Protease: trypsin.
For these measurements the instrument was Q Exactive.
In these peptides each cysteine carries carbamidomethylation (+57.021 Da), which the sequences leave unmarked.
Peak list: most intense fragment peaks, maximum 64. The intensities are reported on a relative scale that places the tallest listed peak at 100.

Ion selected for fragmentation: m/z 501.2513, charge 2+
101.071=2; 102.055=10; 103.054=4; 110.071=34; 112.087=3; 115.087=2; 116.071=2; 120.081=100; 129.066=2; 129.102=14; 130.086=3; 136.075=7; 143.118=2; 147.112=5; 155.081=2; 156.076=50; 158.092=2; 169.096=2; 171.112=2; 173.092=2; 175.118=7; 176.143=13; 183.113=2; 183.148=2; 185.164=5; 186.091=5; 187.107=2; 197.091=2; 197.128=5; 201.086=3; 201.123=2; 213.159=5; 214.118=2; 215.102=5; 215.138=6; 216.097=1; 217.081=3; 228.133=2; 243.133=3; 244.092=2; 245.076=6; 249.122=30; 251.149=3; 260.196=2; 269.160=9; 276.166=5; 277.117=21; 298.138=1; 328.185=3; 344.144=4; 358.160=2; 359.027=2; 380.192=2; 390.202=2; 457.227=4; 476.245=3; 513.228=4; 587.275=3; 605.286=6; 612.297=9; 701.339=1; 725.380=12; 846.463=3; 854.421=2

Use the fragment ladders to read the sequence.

Precursor (2+) at m/z 501.2513: neutral mass 1000.488 Da.

y series, C-terminal residue first, counted from water plus a proton (19.018):
y1 156.076: +137.058 = H
y2 269.160: +113.084 = L/I
y4 513.228: +244.068 = a gap consistent with D + E
y5 612.297: +99.069 = V
y6 725.380: +113.083 = L/I
y7 854.421: +129.041 = E
Whole peptide (MH+) minus the last y ion: 147.07 = F

b fragments, read from the N-terminus, starting with one proton (1.007):
b2 277.117: +276.110 = a gap consistent with E + F
b3 390.202: +113.085 = L/I

So far the sequence reads FELV[244.068 Da]LH, with masses in place of the unread parts. L = Leu or Ile.

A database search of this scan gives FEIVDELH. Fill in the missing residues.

The gap of 244.068 is DE, calculated 244.070.
The peptide's calculated mass is 1000.487 Da.

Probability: 0.99
Interpreted peaks: 156.076: y1, 269.160: y2, 513.228: y4, 612.297: y5, 725.380: y6, 854.421: y7, 277.117: b2, 390.202: b3, 251.149: y2-H2O, 380.192: y3-H2O, 249.122: a2, 185.164: internal IV-CO, 187.107: internal VD-CO, 213.159: internal IV, 215.102: internal VD, 215.138: internal EI-CO, 217.081: internal DE-CO, 243.133: internal EI, 245.076: internal DE, 328.185: internal IVD, 344.144: internal VDE, 358.160: internal DEL, 457.227: internal EIVD, 102.055: imm E, 110.071: imm H, 120.081: imm F